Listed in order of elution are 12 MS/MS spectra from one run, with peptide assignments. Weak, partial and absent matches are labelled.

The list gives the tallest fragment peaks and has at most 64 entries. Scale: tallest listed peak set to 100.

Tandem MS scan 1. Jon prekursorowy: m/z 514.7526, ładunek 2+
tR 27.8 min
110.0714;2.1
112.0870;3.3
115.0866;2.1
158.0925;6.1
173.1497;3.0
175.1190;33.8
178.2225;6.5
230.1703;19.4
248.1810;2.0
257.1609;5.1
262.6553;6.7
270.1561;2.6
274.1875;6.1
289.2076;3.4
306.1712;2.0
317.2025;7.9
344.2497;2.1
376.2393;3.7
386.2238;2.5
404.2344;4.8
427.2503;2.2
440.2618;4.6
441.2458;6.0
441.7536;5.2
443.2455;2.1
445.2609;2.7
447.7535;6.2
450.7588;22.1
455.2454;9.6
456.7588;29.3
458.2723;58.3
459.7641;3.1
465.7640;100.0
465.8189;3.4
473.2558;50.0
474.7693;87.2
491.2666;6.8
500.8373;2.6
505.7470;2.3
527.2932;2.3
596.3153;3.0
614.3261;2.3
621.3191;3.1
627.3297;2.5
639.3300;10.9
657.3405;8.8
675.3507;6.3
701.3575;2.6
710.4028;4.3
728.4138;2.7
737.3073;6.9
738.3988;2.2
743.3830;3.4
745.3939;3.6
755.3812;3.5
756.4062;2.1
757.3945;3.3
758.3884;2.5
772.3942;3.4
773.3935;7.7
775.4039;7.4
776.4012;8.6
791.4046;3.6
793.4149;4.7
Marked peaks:
mz,ion
175.12,y1
274.19,y2
458.27,y4
317.20,b1
404.23,b2
158.09,y1-NH3
257.16,y2-NH3
440.26,y4-H2O
441.25,y4-NH3
527.29,y5-H3PO4
614.33,y6-H3PO4
386.22,b2-H2O
473.26,b3-H3PO4
657.34,b5-H3PO4
737.31,b5-H2O
756.41,b6-H3PO4
289.21,a1
376.24,a2
465.76,precursor-H3PO4^2
505.75,precursor-H2O^2
112.09,immonium R-NH3
230.17,whole tag
Top candidate: [TMT6plex]-SSS[Phospho]PSVR
How sure: 99%
Formula: C36[13C]4H71N11[15N]O17P
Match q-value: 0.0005
Measured neutral mass: 1027.491 Da

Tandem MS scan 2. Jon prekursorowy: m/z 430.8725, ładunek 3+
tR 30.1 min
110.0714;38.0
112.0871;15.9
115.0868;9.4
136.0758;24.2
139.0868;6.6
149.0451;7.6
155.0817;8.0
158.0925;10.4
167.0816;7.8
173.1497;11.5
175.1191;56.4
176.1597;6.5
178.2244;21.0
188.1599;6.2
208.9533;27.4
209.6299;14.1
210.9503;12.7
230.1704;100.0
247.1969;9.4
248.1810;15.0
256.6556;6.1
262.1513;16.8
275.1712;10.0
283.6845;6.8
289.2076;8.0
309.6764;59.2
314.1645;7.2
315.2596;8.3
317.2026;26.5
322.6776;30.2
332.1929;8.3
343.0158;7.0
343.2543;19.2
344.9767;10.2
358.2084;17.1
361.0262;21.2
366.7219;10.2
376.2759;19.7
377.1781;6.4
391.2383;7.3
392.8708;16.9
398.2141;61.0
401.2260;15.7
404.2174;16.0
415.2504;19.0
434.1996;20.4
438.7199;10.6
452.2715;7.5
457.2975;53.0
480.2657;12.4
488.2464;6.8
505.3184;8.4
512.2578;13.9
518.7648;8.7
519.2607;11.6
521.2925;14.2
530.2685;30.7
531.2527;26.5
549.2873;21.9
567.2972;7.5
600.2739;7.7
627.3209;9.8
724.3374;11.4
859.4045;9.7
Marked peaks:
mz,ion
175.12,y1
262.15,y2
209.63,y3^2
322.68,y5^2
317.20,b1
480.27,b2
158.09,y1-NH3
401.23,y3-NH3
530.27,y4-NH3
627.32,y5-NH3
314.16,y5-NH3^2
438.72,y7-H3PO4^2
549.29,b3-H3PO4
289.21,a1
452.27,a2
398.21,precursor-H3PO4^3
112.09,immonium R-NH3
136.08,immonium Y
230.17,whole tag
Top candidate: [TMT6plex]-SYS[Phospho]PERSR
How sure: 99%
Formula: C48[13C]4H85N15[15N]O20P
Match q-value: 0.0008
Measured neutral mass: 1289.596 Da

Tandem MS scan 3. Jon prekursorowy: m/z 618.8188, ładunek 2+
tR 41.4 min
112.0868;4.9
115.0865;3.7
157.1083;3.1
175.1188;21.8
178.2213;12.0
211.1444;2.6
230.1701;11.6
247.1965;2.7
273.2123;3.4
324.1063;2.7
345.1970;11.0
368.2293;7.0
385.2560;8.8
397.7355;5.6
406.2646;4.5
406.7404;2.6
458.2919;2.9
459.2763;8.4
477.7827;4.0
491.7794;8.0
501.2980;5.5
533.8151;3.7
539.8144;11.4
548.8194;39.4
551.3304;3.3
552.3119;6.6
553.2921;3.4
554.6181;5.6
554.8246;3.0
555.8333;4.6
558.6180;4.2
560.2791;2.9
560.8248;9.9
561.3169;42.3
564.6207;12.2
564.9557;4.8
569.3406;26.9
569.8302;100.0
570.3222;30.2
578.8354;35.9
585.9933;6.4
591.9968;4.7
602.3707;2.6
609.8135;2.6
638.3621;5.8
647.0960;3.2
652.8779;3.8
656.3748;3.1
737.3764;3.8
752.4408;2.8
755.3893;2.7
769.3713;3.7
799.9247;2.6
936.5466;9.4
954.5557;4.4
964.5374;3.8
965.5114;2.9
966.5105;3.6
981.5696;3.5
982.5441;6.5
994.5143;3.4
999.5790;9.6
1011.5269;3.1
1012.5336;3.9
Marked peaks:
mz,ion
175.12,y1
385.26,y3
569.34,y5
345.20,b1
501.30,b2
157.11,y1-H2O
368.23,y3-NH3
551.33,y5-H2O
552.31,y5-NH3
638.36,y6-H3PO4
397.74,y7-H3PO4^2
570.32,b3-H3PO4
964.54,b7-H3PO4
569.83,precursor-H3PO4^2
609.81,precursor-H2O^2
211.14,int. PL
324.11,int. RS[Phospho]
112.09,immonium R-NH3
230.17,whole tag
Top candidate: [TMT6plex]-DRS[Phospho]PSPLR
How sure: 99%
Formula: C46[13C]4H87N15[15N]O18P
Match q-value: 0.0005
Measured neutral mass: 1235.623 Da

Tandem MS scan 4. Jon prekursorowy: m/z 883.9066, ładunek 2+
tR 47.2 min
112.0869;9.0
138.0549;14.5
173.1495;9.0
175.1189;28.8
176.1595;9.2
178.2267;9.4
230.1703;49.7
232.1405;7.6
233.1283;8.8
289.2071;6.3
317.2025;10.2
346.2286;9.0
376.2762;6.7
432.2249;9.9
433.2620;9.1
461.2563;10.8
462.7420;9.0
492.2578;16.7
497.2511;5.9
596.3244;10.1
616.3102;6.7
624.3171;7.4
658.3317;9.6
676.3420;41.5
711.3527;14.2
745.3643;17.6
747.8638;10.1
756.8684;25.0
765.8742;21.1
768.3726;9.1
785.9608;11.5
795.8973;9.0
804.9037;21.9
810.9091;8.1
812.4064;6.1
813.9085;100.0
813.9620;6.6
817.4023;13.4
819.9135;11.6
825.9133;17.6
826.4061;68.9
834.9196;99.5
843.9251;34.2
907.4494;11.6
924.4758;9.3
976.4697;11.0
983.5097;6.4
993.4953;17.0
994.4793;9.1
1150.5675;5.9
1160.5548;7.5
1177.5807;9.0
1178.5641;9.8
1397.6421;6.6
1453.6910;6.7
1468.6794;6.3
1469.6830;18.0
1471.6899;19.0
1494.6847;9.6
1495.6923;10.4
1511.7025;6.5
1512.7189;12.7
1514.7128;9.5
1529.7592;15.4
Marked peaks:
mz,ion
175.12,y1
232.14,y2
492.26,y4
676.34,y6
317.20,b1
461.26,b3
624.32,b4
711.35,b5
768.37,b6
924.48,b7
462.74,b7^2
658.33,y6-H2O
745.36,y7-H3PO4
907.45,b7-NH3
993.50,b8-H3PO4
497.25,b8-H3PO4^2
1177.58,b10-H3PO4
747.86,b13-H3PO4^2
289.21,a1
346.23,a2
433.26,a3
596.32,a4
834.92,precursor-H3PO4^2
112.09,immonium R-NH3
230.17,whole tag
Top candidate: [TMT6plex]-SGSYSGRS[Phospho]PSPYGR
How sure: 98%
Formula: C69[13C]4H113N21[15N]O27P
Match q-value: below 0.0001
Measured neutral mass: 1765.799 Da

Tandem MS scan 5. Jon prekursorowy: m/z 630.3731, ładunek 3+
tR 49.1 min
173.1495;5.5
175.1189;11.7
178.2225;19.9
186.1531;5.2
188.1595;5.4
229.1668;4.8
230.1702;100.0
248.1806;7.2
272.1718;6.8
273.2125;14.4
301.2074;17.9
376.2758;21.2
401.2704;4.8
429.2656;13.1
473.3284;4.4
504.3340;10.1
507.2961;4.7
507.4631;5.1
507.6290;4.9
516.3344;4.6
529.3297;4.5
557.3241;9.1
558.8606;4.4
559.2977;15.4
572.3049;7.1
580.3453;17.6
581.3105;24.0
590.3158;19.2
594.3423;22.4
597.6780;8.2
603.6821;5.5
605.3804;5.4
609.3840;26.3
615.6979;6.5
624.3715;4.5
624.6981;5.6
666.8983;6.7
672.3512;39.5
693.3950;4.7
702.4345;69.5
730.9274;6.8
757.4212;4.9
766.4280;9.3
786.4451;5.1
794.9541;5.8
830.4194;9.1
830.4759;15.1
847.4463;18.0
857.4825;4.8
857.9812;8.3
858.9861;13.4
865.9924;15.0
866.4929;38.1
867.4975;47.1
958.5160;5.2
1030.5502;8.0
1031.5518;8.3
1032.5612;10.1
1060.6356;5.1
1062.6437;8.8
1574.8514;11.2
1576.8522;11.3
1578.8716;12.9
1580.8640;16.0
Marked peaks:
mz,ion
376.28,y1
504.33,y2
605.38,y3
702.43,y4
558.86,y6^2
609.38,y7^2
666.90,y8^2
730.93,y9^2
794.95,y10^2
301.21,b1
429.27,b2
557.32,b3
672.35,b4
830.42,b6
594.34,b7^2
693.40,b9^2
757.42,b10^2
786.45,y10-NH3^2
273.21,a1
401.27,a2
529.33,a3
624.37,precursor-H2O^3
624.70,precursor-NH3^3
516.33,int. TGK[TMT6plex]
230.17,whole tag
Top candidate: [TMT6plex]-AQQDTGK[TMT6plex]PTQK[TMT6plex]
How sure: 99%
Formula: C73[13C]12H144N19[15N]3O25
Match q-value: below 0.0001
Measured neutral mass: 1888.097 Da

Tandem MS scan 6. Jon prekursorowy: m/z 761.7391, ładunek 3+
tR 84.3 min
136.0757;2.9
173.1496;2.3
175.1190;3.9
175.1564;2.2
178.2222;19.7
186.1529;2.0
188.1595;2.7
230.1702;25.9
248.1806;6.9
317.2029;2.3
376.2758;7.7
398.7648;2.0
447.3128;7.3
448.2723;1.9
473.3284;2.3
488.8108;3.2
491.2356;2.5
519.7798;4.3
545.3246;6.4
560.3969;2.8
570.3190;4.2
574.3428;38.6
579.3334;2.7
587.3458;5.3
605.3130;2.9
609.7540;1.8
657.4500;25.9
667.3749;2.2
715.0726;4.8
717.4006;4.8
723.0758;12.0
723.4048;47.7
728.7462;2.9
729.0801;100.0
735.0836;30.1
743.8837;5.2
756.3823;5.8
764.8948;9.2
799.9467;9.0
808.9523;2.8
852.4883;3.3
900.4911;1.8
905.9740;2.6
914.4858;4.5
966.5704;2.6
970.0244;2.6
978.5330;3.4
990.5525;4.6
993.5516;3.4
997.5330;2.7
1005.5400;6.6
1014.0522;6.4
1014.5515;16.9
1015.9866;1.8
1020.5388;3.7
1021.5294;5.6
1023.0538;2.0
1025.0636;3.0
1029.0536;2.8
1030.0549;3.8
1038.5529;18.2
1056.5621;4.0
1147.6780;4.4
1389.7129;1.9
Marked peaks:
mz,ion
376.28,y1
447.31,y2
560.40,y3
657.45,y4
488.81,y6^2
1147.68,y8
574.34,y8^2
667.37,y10^2
317.20,b1
587.35,b3
398.76,y5-NH3^2
799.95,y13-H3PO4^2
570.32,b3-NH3
852.49,b6-H3PO4
1038.55,b8-H3PO4
519.78,b8-H3PO4^2
605.31,b10-H3PO4^2
764.89,b12-H3PO4^2
729.08,precursor-H3PO4^3
491.24,int. GNYR
136.08,immonium Y
230.17,whole tag
Top candidate: [TMT6plex]-SNRPVS[Phospho]ADGNYRPLAK[TMT6plex]
How sure: 99%
Formula: C90[13C]8H162N27[15N]2O31P
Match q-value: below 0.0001
Measured neutral mass: 2282.195 Da

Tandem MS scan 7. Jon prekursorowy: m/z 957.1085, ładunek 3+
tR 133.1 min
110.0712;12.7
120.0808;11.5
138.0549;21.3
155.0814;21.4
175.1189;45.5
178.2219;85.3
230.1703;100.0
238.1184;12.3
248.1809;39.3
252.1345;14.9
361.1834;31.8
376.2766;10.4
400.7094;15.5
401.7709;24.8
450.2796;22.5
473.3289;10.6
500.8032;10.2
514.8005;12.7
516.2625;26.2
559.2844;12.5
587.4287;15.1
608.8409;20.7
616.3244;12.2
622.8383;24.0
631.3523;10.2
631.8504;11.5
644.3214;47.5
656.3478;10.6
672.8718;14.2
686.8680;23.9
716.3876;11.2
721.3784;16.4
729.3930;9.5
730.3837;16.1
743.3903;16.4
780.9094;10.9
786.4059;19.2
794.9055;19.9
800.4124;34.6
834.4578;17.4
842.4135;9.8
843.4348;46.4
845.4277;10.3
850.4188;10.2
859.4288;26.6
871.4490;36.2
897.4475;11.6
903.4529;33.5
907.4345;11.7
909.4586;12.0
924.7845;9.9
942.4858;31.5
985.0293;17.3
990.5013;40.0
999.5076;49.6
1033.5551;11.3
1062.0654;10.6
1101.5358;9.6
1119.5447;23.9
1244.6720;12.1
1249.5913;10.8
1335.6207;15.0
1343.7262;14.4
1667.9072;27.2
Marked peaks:
mz,ion
175.12,y1
850.42,y8
907.43,y9
587.43,b1
559.28,y5-CH4SO
729.39,y7-CH4SO
786.41,y8-CH4SO
843.43,y9-CH4SO
990.50,y10-CH4SO
1119.54,y11-CH4SO
1335.62,y13-CH4SO
450.28,b4-H3PO4^2
514.80,b5-H3PO4^2
1244.67,b7-H3PO4
622.84,b7-H3PO4^2
686.87,b8-H3PO4^2
730.38,b9-H3PO4^2
794.91,b10-H3PO4^2
859.43,b11-H3PO4^2
120.08,immonium F
230.17,whole tag
Top candidate: [TMT6plex]-K[TMT6plex]GWS[Phospho]ESEQSEEFGGGIATM[Oxidation]ER
How sure: 99%
Formula: C113[13C]8H188N29[15N]2O45PS
Measured neutral mass: 2868.304 Da

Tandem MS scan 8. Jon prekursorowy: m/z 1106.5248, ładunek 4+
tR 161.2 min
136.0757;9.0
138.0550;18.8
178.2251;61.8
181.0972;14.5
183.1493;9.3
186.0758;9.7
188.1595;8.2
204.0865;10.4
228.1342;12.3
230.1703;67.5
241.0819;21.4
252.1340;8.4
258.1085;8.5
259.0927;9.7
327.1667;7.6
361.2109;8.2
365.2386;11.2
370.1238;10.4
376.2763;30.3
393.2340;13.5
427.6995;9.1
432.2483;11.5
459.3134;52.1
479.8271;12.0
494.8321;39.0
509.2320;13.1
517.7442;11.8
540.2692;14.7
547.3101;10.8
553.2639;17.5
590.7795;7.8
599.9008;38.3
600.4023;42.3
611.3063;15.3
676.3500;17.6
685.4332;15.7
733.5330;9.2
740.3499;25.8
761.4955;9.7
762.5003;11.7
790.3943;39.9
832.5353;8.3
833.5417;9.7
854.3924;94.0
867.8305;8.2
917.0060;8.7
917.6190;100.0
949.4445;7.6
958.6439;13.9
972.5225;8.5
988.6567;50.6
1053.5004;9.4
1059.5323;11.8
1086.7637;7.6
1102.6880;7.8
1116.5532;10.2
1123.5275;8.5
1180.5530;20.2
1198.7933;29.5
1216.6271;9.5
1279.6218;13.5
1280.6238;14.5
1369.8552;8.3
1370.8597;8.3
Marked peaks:
mz,ion
376.28,y1
733.53,y2
917.62,y4
459.31,y4^2
988.66,y5
494.83,y5^2
1198.79,y7
599.90,y7^2
1369.86,y9
685.43,y9^2
393.23,b1
540.27,b2
611.31,b3
740.35,b4
854.39,b5
1123.53,b8
1180.55,b9
1279.62,b10
1216.63,y18-H3PO4^2
547.31,b3-CH4SO
676.35,b4-CH4SO
790.39,b5-CH4SO
1059.53,b8-CH4SO
1116.55,b9-CH4SO
365.24,a1
228.13,int. VQ
241.08,int. EE-H2O
258.11,int. QE
259.09,int. EE
327.17,int. PTAG
136.08,immonium Y
230.17,whole tag
600.40,y7^2 iso1
1280.62,b10 iso1
1370.86,y9 iso1
Top candidate: [TMT6plex]-YM[Oxidation]AENPTAGVVQEEEEDNLEYDS[Phospho]DGNPIAPSK[TMT6plex]K[TMT6plex]
How sure: 65%
Next best: [TMT6plex]-YM[Oxidation]AENPTAGVVQEEEEDNLEY[Phospho]DSDGNPIAPSK[TMT6plex]K[TMT6plex] (prob. 20%)
Measured neutral mass: 4422.070 Da

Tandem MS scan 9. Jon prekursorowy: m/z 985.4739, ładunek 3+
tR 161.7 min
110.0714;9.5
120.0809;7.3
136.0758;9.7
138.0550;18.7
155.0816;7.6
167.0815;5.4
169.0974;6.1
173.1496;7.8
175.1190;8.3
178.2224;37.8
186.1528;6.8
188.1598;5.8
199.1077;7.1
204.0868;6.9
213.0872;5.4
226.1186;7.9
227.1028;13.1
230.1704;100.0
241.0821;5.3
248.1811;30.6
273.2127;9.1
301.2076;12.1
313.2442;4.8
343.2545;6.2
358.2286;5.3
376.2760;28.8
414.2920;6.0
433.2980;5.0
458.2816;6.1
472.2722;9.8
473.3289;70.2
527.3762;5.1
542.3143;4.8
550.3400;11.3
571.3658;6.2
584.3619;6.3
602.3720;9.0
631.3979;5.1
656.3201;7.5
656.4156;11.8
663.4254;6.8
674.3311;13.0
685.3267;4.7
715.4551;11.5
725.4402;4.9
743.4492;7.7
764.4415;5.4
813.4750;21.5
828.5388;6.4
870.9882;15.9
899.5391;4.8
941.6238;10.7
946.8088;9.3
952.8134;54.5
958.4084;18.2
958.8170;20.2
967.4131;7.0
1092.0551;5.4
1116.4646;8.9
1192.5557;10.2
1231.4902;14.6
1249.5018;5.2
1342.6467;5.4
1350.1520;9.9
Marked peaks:
mz,ion
376.28,y1
473.33,y2
602.37,y3
715.46,y4
828.54,y5
941.62,y6
656.42,y9^2
813.48,y12^2
870.99,y13^2
301.21,b1
358.23,b2
472.27,b3
674.33,b5
584.36,y3-H2O
1092.06,y17-H3PO4^2
656.32,b5-H2O
1116.46,b9-H3PO4
1231.49,b10-H3PO4
958.41,b16-H3PO4^2
1192.56,b20-H3PO4^2
273.21,a1
952.81,precursor-H3PO4^3
199.11,int. EP-CO
227.10,int. EP
230.17,whole tag
Top candidate: [TMT6plex]-AGNSDS[Phospho]EEDDANERVDLILEPK[TMT6plex]
How sure: 98%
Formula: C114[13C]8H199N30[15N]2O50P
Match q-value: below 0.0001
Measured neutral mass: 2953.400 Da

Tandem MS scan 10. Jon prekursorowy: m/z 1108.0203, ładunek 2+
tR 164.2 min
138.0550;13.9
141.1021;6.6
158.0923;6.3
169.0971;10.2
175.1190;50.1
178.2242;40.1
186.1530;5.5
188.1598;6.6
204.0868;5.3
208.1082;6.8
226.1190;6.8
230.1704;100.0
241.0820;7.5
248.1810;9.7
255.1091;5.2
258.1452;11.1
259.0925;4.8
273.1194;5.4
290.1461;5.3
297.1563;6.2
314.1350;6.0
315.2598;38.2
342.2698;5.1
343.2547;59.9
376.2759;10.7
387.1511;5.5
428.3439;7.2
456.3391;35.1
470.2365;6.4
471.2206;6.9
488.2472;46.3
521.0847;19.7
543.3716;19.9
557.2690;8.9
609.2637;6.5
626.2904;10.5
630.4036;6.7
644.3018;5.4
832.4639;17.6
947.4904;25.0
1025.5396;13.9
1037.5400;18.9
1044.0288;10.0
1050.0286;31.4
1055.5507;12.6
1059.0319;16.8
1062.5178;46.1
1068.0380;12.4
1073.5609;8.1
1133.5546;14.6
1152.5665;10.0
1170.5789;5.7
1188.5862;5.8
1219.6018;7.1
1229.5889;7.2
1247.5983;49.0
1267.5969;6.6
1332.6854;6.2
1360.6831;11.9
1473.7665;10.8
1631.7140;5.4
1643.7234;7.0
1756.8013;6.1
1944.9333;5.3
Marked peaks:
mz,ion
175.12,y1
290.15,y2
488.25,y4
343.25,b1
456.34,b2
543.37,b3
630.40,b4
832.46,b6
947.49,b7
1062.52,b8
1133.55,b9
1247.60,b10
1360.68,b11
1473.77,b12
158.09,y1-NH3
273.12,y2-NH3
470.24,y4-H2O
471.22,y4-NH3
557.27,y5-H3PO4
644.30,y6-H3PO4
1055.55,y10-H3PO4
1170.58,y11-H3PO4
1229.59,b10-H2O
315.26,a1
428.34,a2
1219.60,a10
1332.69,a11
1059.03,precursor-H3PO4^2
314.14,int. PTD
230.17,whole tag
Top candidate: [TMT6plex]-LLSSSDDDANILSS[Phospho]PTDR
How sure: 98%
Formula: C85[13C]4H149N23[15N]O39P
Measured neutral mass: 2214.026 Da

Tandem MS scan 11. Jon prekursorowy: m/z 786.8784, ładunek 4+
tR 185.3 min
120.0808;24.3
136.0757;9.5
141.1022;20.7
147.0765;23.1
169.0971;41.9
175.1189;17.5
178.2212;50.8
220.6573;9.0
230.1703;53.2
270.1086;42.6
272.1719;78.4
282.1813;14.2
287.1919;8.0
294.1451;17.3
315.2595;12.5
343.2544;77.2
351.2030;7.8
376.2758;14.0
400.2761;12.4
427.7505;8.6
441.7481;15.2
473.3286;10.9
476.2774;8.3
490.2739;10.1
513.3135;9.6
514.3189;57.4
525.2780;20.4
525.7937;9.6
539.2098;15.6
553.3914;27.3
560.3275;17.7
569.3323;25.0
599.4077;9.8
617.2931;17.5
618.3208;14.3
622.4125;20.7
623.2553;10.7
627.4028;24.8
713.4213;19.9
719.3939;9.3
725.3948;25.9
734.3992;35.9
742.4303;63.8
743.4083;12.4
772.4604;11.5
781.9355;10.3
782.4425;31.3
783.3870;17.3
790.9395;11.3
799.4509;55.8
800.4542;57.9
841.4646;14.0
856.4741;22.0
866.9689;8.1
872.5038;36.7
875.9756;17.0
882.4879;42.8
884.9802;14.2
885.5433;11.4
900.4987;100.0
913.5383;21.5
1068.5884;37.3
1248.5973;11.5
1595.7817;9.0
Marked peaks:
mz,ion
147.08,y1
294.15,y2
617.29,y5
343.25,b1
553.39,b3
713.42,b4
800.45,b5
913.54,b6
1595.78,y14-H3PO4
782.44,b5-H2O
315.26,a1
772.46,a5
885.54,a6
270.11,int. PGD
539.21,int. PGDPGD
120.08,immonium F
230.17,whole tag
Top candidate: [TMT6plex]-LPLC[Carbamidomethyl]SLPGDPGDGPQTELQRS[Phospho]PPEFQ
How sure: 85%
Next best: [TMT6plex]-LPLC[Carbamidomethyl]SLPGDPGDGPQT[Phospho]ELQRSPPEFQ (prob. 5%)
Formula: C131[13C]4H212N34[15N]O47PS
Measured neutral mass: 3143.484 Da

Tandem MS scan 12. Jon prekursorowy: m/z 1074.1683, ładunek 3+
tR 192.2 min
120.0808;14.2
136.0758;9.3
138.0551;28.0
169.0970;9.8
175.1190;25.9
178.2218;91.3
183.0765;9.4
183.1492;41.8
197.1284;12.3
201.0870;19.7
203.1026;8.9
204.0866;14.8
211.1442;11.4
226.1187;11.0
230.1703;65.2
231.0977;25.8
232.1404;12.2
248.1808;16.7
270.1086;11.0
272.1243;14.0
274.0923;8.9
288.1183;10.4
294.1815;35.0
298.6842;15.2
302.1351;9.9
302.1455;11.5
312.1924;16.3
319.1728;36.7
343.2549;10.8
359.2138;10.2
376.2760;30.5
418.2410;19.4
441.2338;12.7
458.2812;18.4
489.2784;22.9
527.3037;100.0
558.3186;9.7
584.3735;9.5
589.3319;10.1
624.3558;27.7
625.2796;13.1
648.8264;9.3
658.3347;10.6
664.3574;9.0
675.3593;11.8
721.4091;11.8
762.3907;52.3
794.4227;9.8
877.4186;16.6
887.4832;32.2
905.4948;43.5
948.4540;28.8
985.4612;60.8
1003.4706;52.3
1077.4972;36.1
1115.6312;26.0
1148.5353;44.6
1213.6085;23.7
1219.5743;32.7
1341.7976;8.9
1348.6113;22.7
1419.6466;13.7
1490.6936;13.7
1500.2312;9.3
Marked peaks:
mz,ion
175.12,y1
232.14,y2
319.17,y3
418.24,y4
489.28,y5
675.36,y6
762.39,y7
877.42,y8
948.45,y9
1077.50,y10
1148.54,y11
1219.57,y12
1348.61,y13
1419.65,y14
1490.69,y15
343.25,b1
458.28,b2
625.28,b3
1003.47,b7
1213.61,b9
302.15,y3-NH3
658.33,y6-NH3
527.30,b3-H3PO4
624.36,b4-H3PO4
721.41,b5-H3PO4
905.49,b7-H3PO4
985.46,b7-H2O
1115.63,b9-H3PO4
183.08,int. EA-H2O
183.15,int. PI-CO
201.09,int. EA
203.10,int. TE-CO
211.14,int. PI
231.10,int. TE
270.11,int. EAS-H2O
272.12,int. EAA
288.12,int. EAS
294.18,int. PIT-H2O
302.14,int. TEA
312.19,int. PIT
441.23,int. PITE
589.33,int. PPPSPI
230.17,whole tag
Top candidate: [TMT6plex]-LDS[Phospho]PPPSPITEASEAAEAAEADSWAVSGR
How sure: 99%
Formula: C132[13C]4H212N34[15N]O53P
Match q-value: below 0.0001
Measured neutral mass: 3219.483 Da

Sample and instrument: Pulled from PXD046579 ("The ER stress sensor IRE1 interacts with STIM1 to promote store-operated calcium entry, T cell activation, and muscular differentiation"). Sample source (organism): Mus musculus. Phosphoproteomic comparison of IRE1 knockout mouse embryonic fibroblasts with knockout cells re-expressing HA-tagged IRE1, grown in 25 mM glucose medium. Biological replicates of both genotypes were TMT-labelled, pooled and analysed in a single multiplexed run after phosphopeptide enrichment. Lysis, trypsin digestion, TMT labelling, pooling, Fe-NTA phosphopeptide enrichment; nanoLC C18 180 min gradient on Orbitrap Fusion Lumos, DDA with HCD MS2 in Orbitrap. Experimental condition: strain: mouse embryonic fibroblasts; material: cells; medium: 25 mM glucose medium; extract: Fe-NTA phosphopeptide enrichment; mixed genotypes: IRE1 knockout and IRE1 knockout with IRE1-HA re-expression. Cleaved with trypsin. Spectra were recorded on Orbitrap Fusion Lumos using HCD fragmentation.